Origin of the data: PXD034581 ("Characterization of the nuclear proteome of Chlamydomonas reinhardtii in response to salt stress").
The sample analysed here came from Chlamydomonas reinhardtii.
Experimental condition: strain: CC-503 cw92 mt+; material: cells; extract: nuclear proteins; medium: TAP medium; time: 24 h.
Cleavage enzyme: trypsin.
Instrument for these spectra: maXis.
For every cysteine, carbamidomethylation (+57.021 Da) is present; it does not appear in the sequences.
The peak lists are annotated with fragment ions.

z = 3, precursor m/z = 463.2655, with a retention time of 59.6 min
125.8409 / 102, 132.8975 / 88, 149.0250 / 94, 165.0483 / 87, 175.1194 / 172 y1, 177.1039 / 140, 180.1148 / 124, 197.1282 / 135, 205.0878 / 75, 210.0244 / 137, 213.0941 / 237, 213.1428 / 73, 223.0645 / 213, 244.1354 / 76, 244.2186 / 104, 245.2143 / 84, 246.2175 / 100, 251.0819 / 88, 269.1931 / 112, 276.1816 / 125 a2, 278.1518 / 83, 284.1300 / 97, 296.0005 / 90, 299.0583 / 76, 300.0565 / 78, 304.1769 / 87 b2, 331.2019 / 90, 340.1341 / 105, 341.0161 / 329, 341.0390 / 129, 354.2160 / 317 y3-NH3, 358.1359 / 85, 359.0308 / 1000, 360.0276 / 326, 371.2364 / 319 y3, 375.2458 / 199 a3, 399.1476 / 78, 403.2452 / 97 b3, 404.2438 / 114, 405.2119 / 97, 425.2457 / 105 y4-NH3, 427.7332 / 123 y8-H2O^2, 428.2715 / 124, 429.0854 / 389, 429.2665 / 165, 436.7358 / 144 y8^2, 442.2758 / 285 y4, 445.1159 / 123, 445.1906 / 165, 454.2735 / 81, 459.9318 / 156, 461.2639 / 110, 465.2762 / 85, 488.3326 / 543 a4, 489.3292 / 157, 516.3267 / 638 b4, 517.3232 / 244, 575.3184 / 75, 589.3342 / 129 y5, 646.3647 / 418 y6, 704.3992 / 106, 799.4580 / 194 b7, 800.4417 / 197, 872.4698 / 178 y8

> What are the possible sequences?
RFVLPEGFAPVR (0.99)

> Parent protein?
Uncharacterized protein (CHLRE_02g084600v5, A0A2K3E0T7), residues 47 to 58.

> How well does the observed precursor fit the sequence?
The m/z should be 463.2663 in theory, so the error is -1.8 ppm.